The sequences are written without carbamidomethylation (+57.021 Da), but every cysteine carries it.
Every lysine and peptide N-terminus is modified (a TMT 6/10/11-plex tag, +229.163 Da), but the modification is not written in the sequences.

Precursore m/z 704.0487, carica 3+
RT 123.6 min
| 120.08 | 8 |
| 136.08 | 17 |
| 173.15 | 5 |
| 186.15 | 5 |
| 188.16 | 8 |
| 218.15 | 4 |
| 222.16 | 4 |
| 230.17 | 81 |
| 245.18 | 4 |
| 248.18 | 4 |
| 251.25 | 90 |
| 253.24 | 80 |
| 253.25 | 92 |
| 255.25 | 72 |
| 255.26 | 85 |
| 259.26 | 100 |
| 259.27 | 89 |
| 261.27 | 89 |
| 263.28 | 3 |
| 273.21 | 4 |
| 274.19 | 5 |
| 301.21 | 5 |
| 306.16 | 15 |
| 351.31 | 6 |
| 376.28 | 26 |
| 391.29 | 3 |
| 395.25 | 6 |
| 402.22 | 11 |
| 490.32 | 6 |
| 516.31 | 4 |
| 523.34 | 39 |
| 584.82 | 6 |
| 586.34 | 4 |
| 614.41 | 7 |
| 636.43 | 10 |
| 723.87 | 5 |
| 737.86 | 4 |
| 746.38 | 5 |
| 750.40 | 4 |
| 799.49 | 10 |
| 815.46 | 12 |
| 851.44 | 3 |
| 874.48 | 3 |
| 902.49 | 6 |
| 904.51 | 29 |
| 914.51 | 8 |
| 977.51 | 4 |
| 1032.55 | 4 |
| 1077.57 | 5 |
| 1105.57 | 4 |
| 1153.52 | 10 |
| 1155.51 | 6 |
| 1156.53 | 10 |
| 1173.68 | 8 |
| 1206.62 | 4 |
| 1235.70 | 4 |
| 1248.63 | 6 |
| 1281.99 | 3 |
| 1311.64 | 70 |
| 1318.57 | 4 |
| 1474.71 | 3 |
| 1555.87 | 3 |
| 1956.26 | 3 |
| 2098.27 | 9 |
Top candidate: SKDDEYDYLFK
Estimated probability: 0.99
Mods: only the fixed ones
Calculated monoisotopic mass: 2109.1239 Da
Bond coverage: 8 of 10
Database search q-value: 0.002
Protein's organism: Mytilus galloprovincialis
Observed mass: 2109.124 Da
Residues the ladder does not order: S1-D3
Ion assignments:
120.08	F immonium
136.08	Y immonium
230.17	intact tag
376.28	y1
395.25	b3++
523.34	y2
636.43	y3
737.86	b8++
799.49	y4
904.51	b4
914.51	y5
1077.57	y6
1206.62	y7
1311.64	b7
1474.71	b8

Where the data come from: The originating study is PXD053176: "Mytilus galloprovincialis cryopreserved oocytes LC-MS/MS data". The biological source of the sample is Mytilus galloprovincialis. The sample: material: oocytes; multiplexed conditions: seawater control, DMSO 1.5 M, ethylene glycol 1.5 M, each cryoprotectant with flash freezing or monitored slow freezing; fraction: 4. The sample was digested using trypsin. The instrument in this experiment was LTQ Orbitrap Elite.